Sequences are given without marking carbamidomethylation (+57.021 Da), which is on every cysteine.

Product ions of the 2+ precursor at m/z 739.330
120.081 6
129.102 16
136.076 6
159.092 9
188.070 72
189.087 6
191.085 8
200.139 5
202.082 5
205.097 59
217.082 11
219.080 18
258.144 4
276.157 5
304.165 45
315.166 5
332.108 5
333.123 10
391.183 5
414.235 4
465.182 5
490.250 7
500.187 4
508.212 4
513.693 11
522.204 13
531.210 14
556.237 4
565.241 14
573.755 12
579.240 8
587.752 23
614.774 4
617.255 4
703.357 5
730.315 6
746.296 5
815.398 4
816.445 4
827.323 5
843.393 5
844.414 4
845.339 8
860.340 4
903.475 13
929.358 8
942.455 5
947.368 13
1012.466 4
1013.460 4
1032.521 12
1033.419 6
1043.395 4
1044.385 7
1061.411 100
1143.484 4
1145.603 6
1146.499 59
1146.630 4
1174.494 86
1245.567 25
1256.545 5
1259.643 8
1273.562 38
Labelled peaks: 205.10 = y1; 304.17 = y2; 217.08 = b2; 332.11 = b3; 617.26 = b5; 746.30 = b6; 860.34 = b7; 947.37 = b8; 1061.41 = b9; 531.21 = b9^2; 1174.49 = b10; 587.75 = b10^2; 1273.56 = b11; 843.39 = y7-H2O; 929.36 = b8-H2O; 465.18 = b8-H2O^2; 1043.40 = b9-H2O; 1044.39 = b9-NH3; 522.20 = b9-H2O^2; 579.24 = b10-NH3^2; 1256.55 = b11-NH3; 189.09 = a2; 1033.42 = a9; 1146.50 = a10; 1245.57 = a11; 202.08 = NS internal; 315.17 = SNI internal; 414.24 = SNIV internal; 159.09 = imm W
Best hit: SEDERENSNIVW
ID confidence: 99%
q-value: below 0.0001; Precursor neutral mass: 1476.645 Da
Probably co-isolated: M[+15.9949]ANLESINVVDEK (2+), giving 219.08 = b2; 276.16 = y2; 333.12 = b3; 391.18 = y3; 490.25 = y4; 703.36 = y6; 816.45 = y7; 903.48 = y8; 1032.52 = y9; 1145.60 = y10; 1259.64 = y11

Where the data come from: This sample is of Prevotella intermedia ATCC 25611 = DSM 20706 origin. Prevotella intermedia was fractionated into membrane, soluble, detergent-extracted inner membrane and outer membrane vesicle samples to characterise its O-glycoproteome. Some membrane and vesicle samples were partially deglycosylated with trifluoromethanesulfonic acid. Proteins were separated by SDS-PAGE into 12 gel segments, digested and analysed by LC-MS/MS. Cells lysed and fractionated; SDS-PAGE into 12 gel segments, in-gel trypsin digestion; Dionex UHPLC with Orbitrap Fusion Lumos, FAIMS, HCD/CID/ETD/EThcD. Enzyme used for proteolysis: trypsin. MS used: Orbitrap Fusion Lumos.